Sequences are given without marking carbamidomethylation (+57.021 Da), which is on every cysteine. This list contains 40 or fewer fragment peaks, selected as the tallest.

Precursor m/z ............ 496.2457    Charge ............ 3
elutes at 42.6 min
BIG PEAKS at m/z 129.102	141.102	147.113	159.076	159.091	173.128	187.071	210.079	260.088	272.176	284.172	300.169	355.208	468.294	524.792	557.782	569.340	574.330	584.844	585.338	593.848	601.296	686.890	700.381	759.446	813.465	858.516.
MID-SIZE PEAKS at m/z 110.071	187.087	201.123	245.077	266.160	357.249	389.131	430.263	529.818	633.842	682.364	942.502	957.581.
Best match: DAVSGDELMTLAHK
Certainty: 99%
Also possible: n/a
Elemental formula: C62H103N17O23S
Monoisotopic mass: 1485.7133 Da
Matched intensity: 49%
Bonds covered: 11 of 13
Taxon: Homo sapiens
Measured neutral mass: 1485.715 Da
Annotated peaks:
159.076 a2
700.381 y6
187.071 b2
601.296 y11 2+
569.340 y5
813.465 y7
260.088 int(SGD)
284.172 y2
355.208 y3
557.782 y10 2+
147.113 y1
129.102 y1-H2O
468.294 y4
389.131 int(SGDE)
942.502 y8
245.077 int(DE)
110.071 imm. H
266.160 y2-H2O
682.364 y6-H2O

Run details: Sample origin: Homo sapiens. Dissociation method: HCD.